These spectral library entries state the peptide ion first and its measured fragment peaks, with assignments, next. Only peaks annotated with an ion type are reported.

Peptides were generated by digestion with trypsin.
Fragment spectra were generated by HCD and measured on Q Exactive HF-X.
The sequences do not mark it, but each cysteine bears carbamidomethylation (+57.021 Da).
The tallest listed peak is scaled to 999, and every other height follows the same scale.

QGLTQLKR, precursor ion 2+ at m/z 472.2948
• 101.073 286 <a1>
• 168.079 106 <b2-H2O>
• 175.122 414 <y1>
• 186.090 87 <b2>
• 303.218 127 <y2>
• 323.210 101 <y5 2+>
• 383.200 88 <b4-NH3>
• 416.304 192 <y3>
• 463.289 931 <parent-H2O 2+>
• 463.784 999 <parent-NH3 2+>
• 544.365 197 <y4>
• 645.413 272 <y5>
• 758.498 120 <y6>
• 815.521 101 <y7>
Reliability: 0.99

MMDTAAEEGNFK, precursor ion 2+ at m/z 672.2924
• 104.055 628 <imm M>
• 129.104 324 <y1-H2O>
• 130.088 115 <y1-NH3>
• 147.115 263 <y1>
• 217.084 137 <DT internal>
• 235.096 999 <a2>
• 247.078 121 <MD internal>
• 263.091 333 <b2>
• 270.113 97 <DTA-H2O internal>
• 288.121 99 <DTA internal>
• 294.184 93 <y2>
• 330.113 115 <MDT-H2O internal>
• 348.127 89 <MDT internal>
• 378.119 295 <b3>
• 408.229 67 <y3>
• 419.165 76 <MDTA internal>
• 465.253 270 <y4>
• 479.169 73 <b4>
• 594.297 292 <y5>
• 723.340 320 <y6>
• 794.379 685 <y7>
• 865.417 426 <y8>
• 966.463 339 <y9>
• 1063.475 110 <y10-H2O>
• 1081.493 950 <y10>
• 1212.534 202 <y11>
Reliability: 0.99